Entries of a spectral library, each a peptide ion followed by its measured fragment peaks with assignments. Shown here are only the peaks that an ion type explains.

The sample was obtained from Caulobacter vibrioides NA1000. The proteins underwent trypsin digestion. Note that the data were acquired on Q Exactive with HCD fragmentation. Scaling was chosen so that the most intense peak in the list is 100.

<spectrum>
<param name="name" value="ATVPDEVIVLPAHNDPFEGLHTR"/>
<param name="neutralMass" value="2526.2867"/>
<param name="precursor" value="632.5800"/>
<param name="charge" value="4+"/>
<MZ>175.1187 254.1489 342.1288 344.1446 360.1573 413.2036 441.1957 497.5741 554.2794 564.7902 565.0399 565.2888 583.3304 653.3487 661.8110 745.8565 802.3994 851.9357 852.4329 956.4927 958.0122 1071.5283 1185.5627 1186.5660 1490.7069</MZ>
<height>24 39 56 15 43 15 67 17 25 14 31 17 28 27 26 100 40 31 42 64 14 13 16 21 20</height>
<annotation>"y1" "b3-H2O" "internal PDE" "internal DEV" "internal DPF" "internal TVPD" "internal VPDE" "y13³⁺" "internal PDEVI" "y20⁴⁺" "y20⁴⁺ 13C" "y20⁴⁺ 13C2" "y5" "internal PDEVIV" "y11²⁺" "y13²⁺" "y14²⁺" "y15²⁺" "y15²⁺ 13C" "y8" "y17²⁺" "y9" "y10" "y10 13C" "y13"</annotation>
</spectrum>
ID confidence: near certain, 99%

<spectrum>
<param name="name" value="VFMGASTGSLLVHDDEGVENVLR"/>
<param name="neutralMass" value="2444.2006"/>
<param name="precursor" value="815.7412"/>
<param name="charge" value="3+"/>
<MZ>173.1284 175.1191 189.0692 201.1230 219.1491 247.1439 260.1064 336.1373 407.1740 501.3151 630.3580 641.8041 691.3400 747.8823 748.3821 786.4528 876.4471 915.4883 918.4588 926.9750 961.4805 970.4912 1006.0130 1012.5003 1025.5137 1034.5205 1100.0389 1145.5446 1173.5732 1282.6006 1381.6719 1494.7571</MZ>
<height>4 11 10 4 100 79 9 9 7 10 13 20 10 7 7 21 28 14 4 23 8 58 21 6 16 77 71 35 9 75 35 20</height>
<annotation>"internal SL-CO" "y1" "internal MG" "internal SL" "a2" "b2" "internal MGA" "internal FMG" "internal FMGA" "y4" "y5" "y11²⁺" "y12²⁺" "y13²⁺" "y13²⁺ 13C" "y7" "y16²⁺" "y8" "y17-NH3²⁺" "y17²⁺" "y18-H2O²⁺" "y18²⁺" "y19²⁺" "y9-H2O" "y20-H2O²⁺" "y20²⁺" "y21²⁺" "y10" "y22²⁺" "y11" "y12" "y13"</annotation>
</spectrum>
ID confidence: near certain, 99%